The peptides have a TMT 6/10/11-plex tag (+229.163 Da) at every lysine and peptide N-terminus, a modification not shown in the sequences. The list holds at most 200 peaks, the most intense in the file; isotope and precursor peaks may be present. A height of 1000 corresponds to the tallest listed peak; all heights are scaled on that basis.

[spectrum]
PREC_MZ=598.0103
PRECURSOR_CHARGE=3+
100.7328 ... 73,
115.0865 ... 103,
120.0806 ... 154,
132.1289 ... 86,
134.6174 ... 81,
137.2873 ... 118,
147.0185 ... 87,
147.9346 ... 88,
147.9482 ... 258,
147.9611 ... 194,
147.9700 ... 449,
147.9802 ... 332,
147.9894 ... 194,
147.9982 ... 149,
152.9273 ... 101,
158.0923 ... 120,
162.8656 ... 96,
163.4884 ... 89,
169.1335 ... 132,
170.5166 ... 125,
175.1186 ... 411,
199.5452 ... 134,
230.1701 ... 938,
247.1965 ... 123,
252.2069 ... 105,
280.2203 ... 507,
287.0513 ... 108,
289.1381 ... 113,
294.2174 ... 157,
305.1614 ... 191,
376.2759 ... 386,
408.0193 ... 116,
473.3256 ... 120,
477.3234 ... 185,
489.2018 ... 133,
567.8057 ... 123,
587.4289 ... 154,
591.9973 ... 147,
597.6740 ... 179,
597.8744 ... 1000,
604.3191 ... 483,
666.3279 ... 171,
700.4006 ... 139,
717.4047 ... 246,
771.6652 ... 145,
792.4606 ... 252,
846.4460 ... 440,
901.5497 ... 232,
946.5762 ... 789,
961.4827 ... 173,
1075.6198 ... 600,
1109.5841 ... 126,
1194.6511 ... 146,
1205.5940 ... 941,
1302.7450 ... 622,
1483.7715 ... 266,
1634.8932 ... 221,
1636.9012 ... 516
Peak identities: y1 (175.1186), y6 (604.3191), y7 (717.4047), y8 (846.4460), y11 (1205.5940), b1 (587.4289), b1(2+) (294.2174), b4 (946.5762), b5 (1075.6198), b8 (1302.7450), b9(2+) (700.4006), y1-NH3 (158.0923), y2-NH3 (305.1614), immonium F (120.0806), cleaved tag (230.1701)
Matches: {"KPFDEIGGPAFR": "99%"}
Formula: C78[13C]8H132N18[15N]2O21 | Calculated monoisotopic mass: 1791.0085 Da | Matched intensity: 43% | Cleavages seen: 7 of 11 | Source protein: Mitogen-activated protein kinase kinase kinase 7 (MAP3K7, A0A8C0MMM2) | Stretches of unproven order: P2-D4, A10-F11

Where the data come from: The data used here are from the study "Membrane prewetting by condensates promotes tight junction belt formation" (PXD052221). Origin (species): Canis lupus familiaris. Time-resolved APEX2 proximity proteomics of ZO-1 in MDCK-II cells after a calcium switch, to follow how tight junction composition changes during belt assembly. Samples are compared with the calcium-depleted state (time zero) using TMT10plex labelling. Digestion enzyme: trypsin. Source instrument: Orbitrap Fusion Lumos.